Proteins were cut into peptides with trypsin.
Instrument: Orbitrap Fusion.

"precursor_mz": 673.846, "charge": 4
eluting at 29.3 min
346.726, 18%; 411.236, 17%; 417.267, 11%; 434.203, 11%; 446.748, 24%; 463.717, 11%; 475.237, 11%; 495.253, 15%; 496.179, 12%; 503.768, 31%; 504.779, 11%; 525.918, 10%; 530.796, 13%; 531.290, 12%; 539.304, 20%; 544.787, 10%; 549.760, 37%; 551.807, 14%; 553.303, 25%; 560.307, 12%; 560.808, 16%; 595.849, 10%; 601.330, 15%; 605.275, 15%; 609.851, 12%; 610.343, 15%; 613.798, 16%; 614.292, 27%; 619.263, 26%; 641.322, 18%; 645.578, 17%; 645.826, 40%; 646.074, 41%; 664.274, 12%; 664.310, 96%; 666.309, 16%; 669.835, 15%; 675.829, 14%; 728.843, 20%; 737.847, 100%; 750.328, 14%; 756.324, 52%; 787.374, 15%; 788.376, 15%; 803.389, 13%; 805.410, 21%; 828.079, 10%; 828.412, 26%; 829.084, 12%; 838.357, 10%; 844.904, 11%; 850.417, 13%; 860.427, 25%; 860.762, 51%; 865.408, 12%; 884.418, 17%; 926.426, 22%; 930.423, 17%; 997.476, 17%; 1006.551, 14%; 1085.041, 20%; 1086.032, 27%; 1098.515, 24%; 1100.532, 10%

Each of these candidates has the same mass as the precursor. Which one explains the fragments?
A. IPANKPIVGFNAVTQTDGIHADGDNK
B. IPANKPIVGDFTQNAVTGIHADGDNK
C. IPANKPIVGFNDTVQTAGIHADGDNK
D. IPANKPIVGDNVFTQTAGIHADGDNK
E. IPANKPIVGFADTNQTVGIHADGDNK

Best fit: D
Matched b and y ions per candidate: 9 for A, 9 for B, 13 for C, 18 for D and 9 for E.

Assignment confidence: almost certain, 99%
Assigned peaks:
737.85 → y14 2+
664.31 → y13 2+
756.32 → y7
860.76 → y25 3+ isotope
646.07 → y25 4+ 2nd isotope
645.83 → y25 4+ isotope
549.76 → y11 2+
828.41 → y24 3+ isotope
619.26 → y6
860.43 → y25 3+
1098.52 → y11
926.43 → y9
1085.04 → y21 2+
728.84 → y14-H2O 2+
645.58 → y25 4+
411.24 → int PANK
930.42 → y18 2+
997.48 → y10
560.81 → b11 2+ isotope
613.80 → y12 2+
605.28 → y12-NH3 2+
601.33 → b12-NH3 2+
787.37 → y15 2+
551.81 → b11-NH3 2+
560.31 → b11 2+
609.85 → b12 2+
417.27 → b8 2+
463.72 → y9 2+
828.08 → y24 3+